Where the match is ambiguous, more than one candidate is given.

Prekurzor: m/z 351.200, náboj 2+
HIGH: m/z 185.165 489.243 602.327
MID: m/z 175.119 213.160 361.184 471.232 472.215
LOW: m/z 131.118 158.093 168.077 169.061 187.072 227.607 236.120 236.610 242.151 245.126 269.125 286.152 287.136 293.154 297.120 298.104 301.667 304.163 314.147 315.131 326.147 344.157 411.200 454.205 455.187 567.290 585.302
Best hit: VLGGAER (0.85)
Modified residues: none | Elemental formula: C29H52N10O10 | Matched intensity: 82% | Bonds covered: 4 of 6 | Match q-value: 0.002 | Measured neutral mass: 700.385 Da | Order not fixed by the main ion series: G3-A5
Peak assignments:
y(5) 489.243
a(2) 185.165
y(6) 602.327
y(5)-NH3 472.215
y(1) 175.119
y(5)-H2O 471.232
b(2) 213.160
y(5)-H2O²⁺ 236.120
y(6)²⁺ 301.667
y(1)-NH3 158.093
y(6)-NH3²⁺ 293.154
y(5)-NH3²⁺ 236.610
y(6)-NH3 585.302
y(2)-NH3 287.136
y(2) 304.163
int. GGAE 315.131
y(5)²⁺ 245.126
y(2)-H2O 286.152

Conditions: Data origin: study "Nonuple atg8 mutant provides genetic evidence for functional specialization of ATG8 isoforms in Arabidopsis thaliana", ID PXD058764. Material from Arabidopsis thaliana was analysed. Conditions of this sample: strain: Col-0; material: seedlings, 7-day-old; extract: streptavidin pull-down of biotinylated proteins, on-bead trypsin digest. Proteolysis: trypsin. MS2 spectra: HCD, acquired on Orbitrap Exploris 480.